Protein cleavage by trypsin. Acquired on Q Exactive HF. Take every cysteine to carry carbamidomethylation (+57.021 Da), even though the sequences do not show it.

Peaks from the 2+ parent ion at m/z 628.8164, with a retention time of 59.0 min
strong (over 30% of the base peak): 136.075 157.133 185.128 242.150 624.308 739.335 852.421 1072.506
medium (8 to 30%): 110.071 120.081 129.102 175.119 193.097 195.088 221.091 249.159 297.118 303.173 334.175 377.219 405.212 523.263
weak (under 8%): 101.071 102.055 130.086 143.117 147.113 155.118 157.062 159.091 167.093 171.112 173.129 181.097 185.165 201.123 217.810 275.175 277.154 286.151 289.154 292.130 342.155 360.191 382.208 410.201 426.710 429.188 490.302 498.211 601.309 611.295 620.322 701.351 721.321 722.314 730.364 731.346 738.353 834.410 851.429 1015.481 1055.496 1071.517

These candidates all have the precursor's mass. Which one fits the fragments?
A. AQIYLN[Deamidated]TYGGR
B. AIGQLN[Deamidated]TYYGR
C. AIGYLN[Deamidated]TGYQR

Answer: C

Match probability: 99%
Annotation: 175.119 -> y1; 303.173 -> y2; 523.263 -> y4; 624.308 -> y5; 739.335 -> y6; 852.421 -> y7; 426.710 -> y7^2+; 1015.481 -> y8; 1072.506 -> y9; 185.128 -> b2; 242.150 -> b3; 405.212 -> b4; 286.151 -> y2-NH3; 721.321 -> y6-H2O; 722.314 -> y6-NH3; 834.410 -> y7-H2O; 157.133 -> a2; 377.219 -> a4; 143.117 -> int IG-CO; 171.112 -> int IG; 193.097 -> int GY-CO; 221.091 -> int GY; 249.159 -> int YL-CO; 277.154 -> int YL; 292.130 -> int YQ; 334.175 -> int IGY; 101.071 -> imm. Q; 136.075 -> imm. Y